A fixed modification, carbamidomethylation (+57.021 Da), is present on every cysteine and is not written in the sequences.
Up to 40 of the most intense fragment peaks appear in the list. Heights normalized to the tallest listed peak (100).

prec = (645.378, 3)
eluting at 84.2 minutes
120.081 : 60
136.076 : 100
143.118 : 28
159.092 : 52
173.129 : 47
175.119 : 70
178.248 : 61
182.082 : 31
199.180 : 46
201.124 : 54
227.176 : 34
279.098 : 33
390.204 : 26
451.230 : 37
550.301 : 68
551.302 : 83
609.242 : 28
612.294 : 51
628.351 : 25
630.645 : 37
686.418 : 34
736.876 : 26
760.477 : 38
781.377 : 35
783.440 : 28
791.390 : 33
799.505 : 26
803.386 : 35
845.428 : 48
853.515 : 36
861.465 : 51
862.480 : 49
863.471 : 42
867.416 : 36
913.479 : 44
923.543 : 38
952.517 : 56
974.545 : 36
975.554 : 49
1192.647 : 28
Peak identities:
175.119 y1+
686.418 y6+
799.505 y7+
853.515 y15++
201.124 a2+
Proposed sequence: IDLGRPQNIQLAVIIDR
Confidence: 70%
Lower-ranked matches: none of these [30%]
Measured neutral mass: 1933.112 Da

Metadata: Sample origin: Moorella thermoacetica ATCC 39073. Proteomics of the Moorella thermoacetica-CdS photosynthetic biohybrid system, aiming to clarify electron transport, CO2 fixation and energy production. Sample details: strain: ATCC 39073. The protease here was trypsin. The mass spectrometer used was Orbitrap Fusion Lumos, with HCD as the fragmentation method.